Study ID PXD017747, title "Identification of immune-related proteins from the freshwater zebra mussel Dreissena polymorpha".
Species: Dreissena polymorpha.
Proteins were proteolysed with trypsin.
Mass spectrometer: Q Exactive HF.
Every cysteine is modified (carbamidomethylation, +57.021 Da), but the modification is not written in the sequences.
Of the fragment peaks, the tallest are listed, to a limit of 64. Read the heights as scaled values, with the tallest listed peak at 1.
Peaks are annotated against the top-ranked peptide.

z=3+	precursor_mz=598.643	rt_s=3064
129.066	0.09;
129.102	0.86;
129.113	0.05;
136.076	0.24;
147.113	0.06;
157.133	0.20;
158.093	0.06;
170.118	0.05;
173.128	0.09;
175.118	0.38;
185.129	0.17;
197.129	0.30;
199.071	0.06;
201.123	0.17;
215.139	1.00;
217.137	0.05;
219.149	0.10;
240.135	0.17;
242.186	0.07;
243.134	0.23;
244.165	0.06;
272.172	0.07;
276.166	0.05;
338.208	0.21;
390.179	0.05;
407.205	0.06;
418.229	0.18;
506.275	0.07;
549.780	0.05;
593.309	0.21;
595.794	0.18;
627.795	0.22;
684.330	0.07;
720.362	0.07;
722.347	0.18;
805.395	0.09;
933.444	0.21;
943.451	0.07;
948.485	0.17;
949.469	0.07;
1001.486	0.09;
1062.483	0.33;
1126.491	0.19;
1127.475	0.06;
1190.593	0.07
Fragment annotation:
129.113  imm(R)
158.093  y1-NH3
175.118  y1
215.139  a2
243.134  b2
276.166  y2
338.208  b3-H2O
390.179  y3-NH3
407.205  y3
506.275  y4
593.309  y5
595.794  y10-CH4SO++
627.795  y10++
684.330  y11++
722.347  y6
933.444  y8-CH4SO
1062.483  y9-CH4SO
1126.491  y9
What it could be: {"EILAIKEQM(ox)ESVMTR": 0.99}
Modified residues: oxidation on M9
Molecular formula: C75H132N20O26S2
Organism: Dreissena polymorpha
Residues whose order the peaks leave open: E1-I2, L3-A4, E7-M9